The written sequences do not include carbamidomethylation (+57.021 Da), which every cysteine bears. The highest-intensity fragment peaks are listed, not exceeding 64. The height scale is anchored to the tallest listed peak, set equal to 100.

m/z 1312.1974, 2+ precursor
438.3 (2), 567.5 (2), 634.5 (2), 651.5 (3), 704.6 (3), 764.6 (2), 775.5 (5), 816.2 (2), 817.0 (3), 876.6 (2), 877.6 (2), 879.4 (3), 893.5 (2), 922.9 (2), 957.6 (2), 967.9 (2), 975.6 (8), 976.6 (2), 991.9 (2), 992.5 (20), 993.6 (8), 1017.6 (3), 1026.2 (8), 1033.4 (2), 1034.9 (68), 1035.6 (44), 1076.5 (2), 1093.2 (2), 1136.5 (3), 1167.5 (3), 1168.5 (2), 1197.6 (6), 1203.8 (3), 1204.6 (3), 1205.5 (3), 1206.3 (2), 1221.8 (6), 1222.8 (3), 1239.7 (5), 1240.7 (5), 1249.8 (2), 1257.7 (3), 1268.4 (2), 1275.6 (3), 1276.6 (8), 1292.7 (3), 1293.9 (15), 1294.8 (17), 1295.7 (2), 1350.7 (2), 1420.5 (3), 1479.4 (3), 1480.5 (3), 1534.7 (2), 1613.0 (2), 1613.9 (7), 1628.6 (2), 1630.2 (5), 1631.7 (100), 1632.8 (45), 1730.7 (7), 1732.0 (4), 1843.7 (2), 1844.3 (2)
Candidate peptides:
  NVLLDPQLVPGGGASEMAVAHALTEK(+6) (90%)
PTMs: a heavy SILAC label on K26; Formula: C108[13C]6H189N31O37S; Precursor mass error: +0.8 ppm; Intensity explained: 60%; Bonds covered: 9 of 25; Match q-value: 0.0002; Protein match: T-complex protein 1 subunit gamma (Cct3, P80318); Location: 400-425; Taxon: Mus musculus; Observed mass: 2622.380 Da
Peaks accounted for: 775.5 [y(7)]; 1076.5 [y(10) +MAV]; 1205.5 [y(11) +E]; 1292.7 [y(12) +S]; 1420.5 [y(14) +GA]; 1631.7 [y(17) +PGG]; 1730.7 [y(18) +V]; 1843.7 [y(19) +L]; 1034.9 [y(21)²⁺ +PQ]; 893.5 [b(8)]; 992.5 [b(9) +V]; 1203.8 [b(12) +PGG]; 1275.6 [y(12)-NH3]; 1613.9 [y(17)-H2O]; 876.6 [b(8)-NH3]; 975.6 [b(9)-NH3]; 976.6 [b(9)-NH3 13C]; 993.6 [b(9) 13C]; 1206.3 [y(11) 13C]; 1632.8 [y(17) 13C]

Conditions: Sample from Mus musculus. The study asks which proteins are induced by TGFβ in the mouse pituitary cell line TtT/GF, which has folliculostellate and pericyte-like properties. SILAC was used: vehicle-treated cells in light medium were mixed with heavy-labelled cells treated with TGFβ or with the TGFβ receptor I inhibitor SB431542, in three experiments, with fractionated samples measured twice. Conditions of this sample: strain: TtT/GF; material: cultured cells; silac mix: vehicle (light) and SB431542 TGFβ receptor I inhibitor (heavy); fraction: fraction 5. enzyme=trypsin. Tandem mass spectra were obtained on LTQ Orbitrap. The fragment scans are low resolution (about ±0.5 m/z).